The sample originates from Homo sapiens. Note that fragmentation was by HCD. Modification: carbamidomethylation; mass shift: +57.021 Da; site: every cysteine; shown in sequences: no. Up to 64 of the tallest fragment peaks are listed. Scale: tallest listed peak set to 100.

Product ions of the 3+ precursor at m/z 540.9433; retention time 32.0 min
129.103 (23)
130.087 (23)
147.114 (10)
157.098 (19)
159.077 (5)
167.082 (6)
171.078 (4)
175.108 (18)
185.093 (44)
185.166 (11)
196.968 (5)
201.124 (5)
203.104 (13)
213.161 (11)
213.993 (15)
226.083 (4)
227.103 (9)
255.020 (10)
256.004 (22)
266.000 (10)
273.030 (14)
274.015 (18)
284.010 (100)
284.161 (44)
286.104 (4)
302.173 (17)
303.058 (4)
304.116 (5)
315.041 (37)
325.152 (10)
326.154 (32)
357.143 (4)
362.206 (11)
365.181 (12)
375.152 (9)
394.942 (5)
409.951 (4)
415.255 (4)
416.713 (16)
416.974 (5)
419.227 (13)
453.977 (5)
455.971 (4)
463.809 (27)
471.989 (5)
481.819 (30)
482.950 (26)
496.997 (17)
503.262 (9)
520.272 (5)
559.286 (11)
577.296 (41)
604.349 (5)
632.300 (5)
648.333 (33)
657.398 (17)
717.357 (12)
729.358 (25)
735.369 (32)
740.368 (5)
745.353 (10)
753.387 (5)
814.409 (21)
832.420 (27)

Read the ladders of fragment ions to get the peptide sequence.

A neutral mass of 1619.808 Da follows from the precursor at m/z 540.9433 with charge 3+.

The y ladder begins at 19.018 (water plus a proton) and is read from the C-terminus:
y1 147.114: +128.096 = K
y3 362.206: +215.092 = a gap that could be N + T, or Q + S
y4 419.227: +57.021 = G
y5 520.272: +101.045 = T
y6 577.296: +57.024 = G
y7 648.333: +71.037 = A
y8 735.369: +87.036 = S
y9 832.420: +97.051 = P
From the last y ion to the intact peptide (MH+): 788.40 = a gap, left open

b series, read from the N-terminus, beginning at a proton (1.007):
b2 203.104: +202.097 = a gap that could be A + M, or T + T
b3 302.173: +99.069 = V
b4 415.255: +113.082 = L/I

Given the precursor mass, the b ion at 415.255 and the y ion at 832.420 break bonds that are 374.15 apart: a gap, left open

Combined: <gap 202.097>VL<gap 374.15>PSAGTG<gap 215.092>K. These steps give only the mass of each gap. Mass does not tell L from I, so L stands for either.

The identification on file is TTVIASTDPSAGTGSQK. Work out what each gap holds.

Gap 202.097 -> TT (202.095)
Gap 374.15 -> ASTD (374.144)
Gap 215.092 -> SQ (215.091)
Total: 1619.800 Da calculated, 1619.808 Da from the precursor.

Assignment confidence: high
Interpreted peaks:
129.103  y1-H2O
130.087  y1-NH3
147.114  y1
175.108  a2
185.093  b2-H2O
203.104  b2
284.161  b3-H2O
286.104  internal STD-H2O
302.173  b3
304.116  internal STD
362.206  y3
375.152  internal ASTD
415.255  b4
416.713  y9²⁺
419.227  y4
520.272  y5
559.286  y6-H2O
577.296  y6
648.333  y7
717.357  y8-H2O
735.369  y8
814.409  y9-H2O
832.420  y9